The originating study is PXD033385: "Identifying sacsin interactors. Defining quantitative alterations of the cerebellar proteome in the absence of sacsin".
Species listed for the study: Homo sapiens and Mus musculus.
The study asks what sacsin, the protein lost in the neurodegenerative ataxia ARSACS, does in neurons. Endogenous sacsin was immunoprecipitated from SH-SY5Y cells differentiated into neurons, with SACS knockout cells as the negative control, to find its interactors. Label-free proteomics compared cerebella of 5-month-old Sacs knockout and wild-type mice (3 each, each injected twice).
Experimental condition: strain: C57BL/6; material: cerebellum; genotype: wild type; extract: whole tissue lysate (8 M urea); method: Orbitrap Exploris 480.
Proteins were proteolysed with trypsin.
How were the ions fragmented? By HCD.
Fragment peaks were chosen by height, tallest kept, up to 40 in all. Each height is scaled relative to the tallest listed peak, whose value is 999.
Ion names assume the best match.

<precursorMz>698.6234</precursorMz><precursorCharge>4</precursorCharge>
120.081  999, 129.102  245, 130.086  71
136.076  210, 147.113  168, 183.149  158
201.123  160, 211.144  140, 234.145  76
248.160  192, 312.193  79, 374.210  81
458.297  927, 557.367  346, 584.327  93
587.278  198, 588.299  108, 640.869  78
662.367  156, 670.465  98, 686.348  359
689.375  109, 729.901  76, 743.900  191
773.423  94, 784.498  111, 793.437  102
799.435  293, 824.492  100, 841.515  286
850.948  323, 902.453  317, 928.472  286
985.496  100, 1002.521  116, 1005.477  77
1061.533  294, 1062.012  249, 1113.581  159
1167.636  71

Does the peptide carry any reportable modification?
Nope.

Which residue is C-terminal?
That is lysine (K).

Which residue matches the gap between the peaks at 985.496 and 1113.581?
The gap is 128.085, which matches lysine (K), residue mass 128.095.

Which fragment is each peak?
147.113: y1 +K, 248.160: y2 +T, 458.297: y4 +PL, 557.367: y5 +V, 784.498: y7 +NL, 841.515: y8 +G, 1167.636: y21^2, 587.278: b5, 686.348: b6 +V, 799.435: b7 +L, 928.472: b8 +E, 985.496: b9 +G, 1113.581: b10 +K, 662.367: b12^2 +PI, 743.900: b13^2 +Y, 793.437: b14^2 +V, 850.948: b15^2 +D, 902.453: b16^2 +C, 129.102: y1-H2O, 130.086: y1-NH3, 824.492: y8-NH3, 183.149: int PI-CO, 211.144: int PI, 312.193: int PLT, 374.210: int PIY, 588.299: int PIYVD, 120.081: immonium F, 136.076: immonium Y

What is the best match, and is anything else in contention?
SRDVEVLEGKPIYVDCFGNLVPLTK, probability 99%

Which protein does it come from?
Ankyrin-2 (ANK2, Q01484, Homo sapiens), residues 1370 to 1394; the same sequence is also encoded elsewhere (other genes: 1).

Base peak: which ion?
m/z 120.081 represents immonium F, namely the immonium ion of phenylalanine.

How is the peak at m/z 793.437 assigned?
The peak at m/z 793.437 comes from b14^2, that is, the first 14 residues (SRDVEVLEGKPIYV), charge 2+.

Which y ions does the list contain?
y1, y2, y4, y5, y7, y8 and y21.